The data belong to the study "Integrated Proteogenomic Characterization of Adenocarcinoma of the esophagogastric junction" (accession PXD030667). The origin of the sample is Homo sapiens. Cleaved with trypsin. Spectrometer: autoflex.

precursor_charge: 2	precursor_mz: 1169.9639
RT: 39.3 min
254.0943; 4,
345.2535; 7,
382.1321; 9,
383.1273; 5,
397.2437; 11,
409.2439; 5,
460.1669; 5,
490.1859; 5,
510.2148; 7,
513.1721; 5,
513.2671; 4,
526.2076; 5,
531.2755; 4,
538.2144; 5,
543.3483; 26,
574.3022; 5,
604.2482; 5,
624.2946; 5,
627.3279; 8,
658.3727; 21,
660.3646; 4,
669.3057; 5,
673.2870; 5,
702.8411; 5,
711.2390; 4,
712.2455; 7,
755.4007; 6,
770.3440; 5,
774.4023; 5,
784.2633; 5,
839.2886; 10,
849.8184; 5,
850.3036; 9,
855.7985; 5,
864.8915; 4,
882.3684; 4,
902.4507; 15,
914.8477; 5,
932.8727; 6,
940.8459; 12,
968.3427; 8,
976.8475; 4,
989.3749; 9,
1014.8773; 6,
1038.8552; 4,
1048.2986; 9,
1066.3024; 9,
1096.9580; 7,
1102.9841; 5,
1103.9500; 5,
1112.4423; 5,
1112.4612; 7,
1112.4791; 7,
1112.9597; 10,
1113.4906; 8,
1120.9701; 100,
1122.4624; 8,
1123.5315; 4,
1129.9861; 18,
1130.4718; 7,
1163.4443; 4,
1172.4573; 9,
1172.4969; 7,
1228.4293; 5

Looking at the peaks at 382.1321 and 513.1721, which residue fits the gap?
A residue mass of 131.0405, that of methionine (M), matches the observed gap of 131.0400.

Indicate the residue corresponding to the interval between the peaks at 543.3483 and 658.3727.
The step is 115.0244; aspartate (D) has residue mass 115.0269 and matches it.

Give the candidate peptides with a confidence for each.
HDEMS(ph)EQEEELEDDPTVVK
Posterior probability: 99%
Other possibilities: none

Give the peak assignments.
{"345.2535": "y3", "543.3483": "y5", "658.3727": "y6", "902.4507": "y8", "382.1321": "b3", "513.1721": "b4", "1066.3024": "b8", "755.4007": "y7-H2O", "864.8915": "y15-H3PO4^2+", "711.2390": "b6-H3PO4", "839.2886": "b7-H3PO4", "968.3427": "b8-H3PO4", "1048.2986": "b8-H2O", "849.8184": "b14-H3PO4^2+", "1038.8552": "b17-NH3^2+", "1120.9701": "precursor-H3PO4^2+", "397.2437": "internal PTVV"}

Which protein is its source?
Mitochondrial transcription rescue factor 1 (MTRES1, Q9P0P8), residues 112 to 130.

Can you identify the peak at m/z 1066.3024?
The peak at m/z 1066.3024 is the ion b8, which here means the first 8 residues (HDEMSEQE), charge 1+.